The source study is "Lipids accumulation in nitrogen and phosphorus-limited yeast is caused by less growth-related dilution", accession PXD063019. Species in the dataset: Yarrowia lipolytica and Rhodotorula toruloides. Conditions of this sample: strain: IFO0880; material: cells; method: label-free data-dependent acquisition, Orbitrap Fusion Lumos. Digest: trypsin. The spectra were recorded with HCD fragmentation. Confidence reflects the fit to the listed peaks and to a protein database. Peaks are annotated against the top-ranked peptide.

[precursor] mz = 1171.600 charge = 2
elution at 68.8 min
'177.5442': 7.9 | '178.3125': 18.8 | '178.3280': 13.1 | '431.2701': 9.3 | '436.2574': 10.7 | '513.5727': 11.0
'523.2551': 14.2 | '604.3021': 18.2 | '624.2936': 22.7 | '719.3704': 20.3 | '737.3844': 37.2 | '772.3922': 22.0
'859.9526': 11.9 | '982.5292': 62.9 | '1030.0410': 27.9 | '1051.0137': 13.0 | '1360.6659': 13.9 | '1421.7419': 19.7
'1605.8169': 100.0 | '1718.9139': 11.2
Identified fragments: y6 = 604.3021, y8 +PA = 772.3922, y10 +PL = 982.5292, y14 = 1421.7419, y16 +PS = 1605.8169, y17 +L = 1718.9139, y17²⁺ = 859.9526, y21²⁺ = 1030.0410, b6 = 523.2551, b7 +T = 624.2936, b8 +L = 737.3844, b14 = 1360.6659, b8-H2O = 719.3704
First choice: PADPAATLPSPVQDPLPAPASSSR (0.90)
Formula: C102H164N28O35
Theoretical neutral mass: 2341.1914 Da
Bond coverage: 8 of 23
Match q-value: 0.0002
Measured neutral mass: 2341.185 Da
Order not shown by the fragments: P1-D3, P4-A6, P9-S10, P11-D14, P15-L16, P17-A18, P19-R24